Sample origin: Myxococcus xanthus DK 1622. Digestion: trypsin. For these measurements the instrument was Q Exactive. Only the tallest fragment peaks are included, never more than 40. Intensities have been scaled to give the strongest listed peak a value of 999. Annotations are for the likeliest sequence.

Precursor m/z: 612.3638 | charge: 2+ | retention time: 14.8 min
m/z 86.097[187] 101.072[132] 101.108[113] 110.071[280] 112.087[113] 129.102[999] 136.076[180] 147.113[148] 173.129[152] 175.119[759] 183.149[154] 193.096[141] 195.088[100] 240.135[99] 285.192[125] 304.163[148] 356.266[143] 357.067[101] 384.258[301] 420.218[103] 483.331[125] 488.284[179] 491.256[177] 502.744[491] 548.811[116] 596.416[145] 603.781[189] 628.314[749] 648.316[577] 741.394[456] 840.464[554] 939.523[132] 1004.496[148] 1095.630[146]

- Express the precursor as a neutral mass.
  Take the m/z, subtract 1.00728, multiply what remains by 2, and you get 1222.713 Da.

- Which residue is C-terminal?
  Arginine, i.e. R.

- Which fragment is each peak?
  175.119 y1
628.314 y6
840.464 y8
741.394 y7
384.258 b4
110.071 immonium H
86.097 immonium L/I
491.256 y5
1095.630 y11
596.416 b6
356.266 a4
939.523 y9
483.331 b5
285.192 b3
112.087 immonium R-NH3
101.108 a1
420.218 y4

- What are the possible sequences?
  KGVVVLHATGSR
Reliability: 0.99

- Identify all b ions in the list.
  b3, b4, b5 and b6.